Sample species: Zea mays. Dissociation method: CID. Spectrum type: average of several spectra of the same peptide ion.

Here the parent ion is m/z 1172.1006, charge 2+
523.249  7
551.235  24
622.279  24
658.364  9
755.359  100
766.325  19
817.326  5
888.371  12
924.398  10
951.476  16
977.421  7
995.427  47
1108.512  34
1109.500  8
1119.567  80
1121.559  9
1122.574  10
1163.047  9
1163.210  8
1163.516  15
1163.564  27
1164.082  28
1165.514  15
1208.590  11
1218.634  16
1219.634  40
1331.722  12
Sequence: QNPEVAGSSAAIVPAPVPPAEGER - weak, 60%; another sequence or form - weak, 40%
Ion assignments: 755.359 [y7], 951.476 [y9], 1119.567 [y11], 1218.634 [y12], 1331.722 [y13], 551.235 [b5-NH3], 622.279 [b6-NH3], 766.325 [b8-NH3], 924.398 [b10-NH3], 995.427 [b11-NH3], 1108.512 [b12-NH3], 1163.564 [prec-NH3(2+)], 1109.500 [b12-NH3 isotope], 1164.082 [prec-NH3(2+) isotope]